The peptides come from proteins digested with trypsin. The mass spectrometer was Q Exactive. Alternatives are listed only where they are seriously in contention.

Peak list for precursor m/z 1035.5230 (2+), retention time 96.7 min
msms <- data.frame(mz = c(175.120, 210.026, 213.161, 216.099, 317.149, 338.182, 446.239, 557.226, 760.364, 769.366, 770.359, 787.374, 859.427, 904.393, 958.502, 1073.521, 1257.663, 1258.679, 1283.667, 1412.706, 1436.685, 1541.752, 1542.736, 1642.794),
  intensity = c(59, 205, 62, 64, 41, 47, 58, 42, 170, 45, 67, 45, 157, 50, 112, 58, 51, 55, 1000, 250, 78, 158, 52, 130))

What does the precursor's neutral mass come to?
It comes to 2069.031 Da, via (m/z − 1.00728) × 2.

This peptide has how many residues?
Residue count: 19.

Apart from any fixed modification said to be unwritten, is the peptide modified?
No, nothing to report.

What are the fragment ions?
{"175.120": "y1", "446.239": "y4", "760.364": "y7", "859.427": "y8", "958.502": "y9", "1073.521": "y10", "1283.667": "y12", "1412.706": "y13", "1541.752": "y14", "1642.794": "y15", "213.161": "b2", "769.366": "b7-H2O", "770.359": "b7-NH3", "216.099": "internal TN", "317.149": "internal TNT"}

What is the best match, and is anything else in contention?
LVTNTEEPIDVVAQDAEAR (confidence 0.99)

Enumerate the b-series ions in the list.
b2.

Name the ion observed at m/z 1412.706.
The identity of the m/z 1412.706 peak is y13: the last 13 residues (EPIDVVAQDAEAR), charge 1+.

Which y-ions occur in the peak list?
y1, y4, y7, y8, y9, y10, y12, y13, y14 and y15.

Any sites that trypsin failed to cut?
Zero missed sites.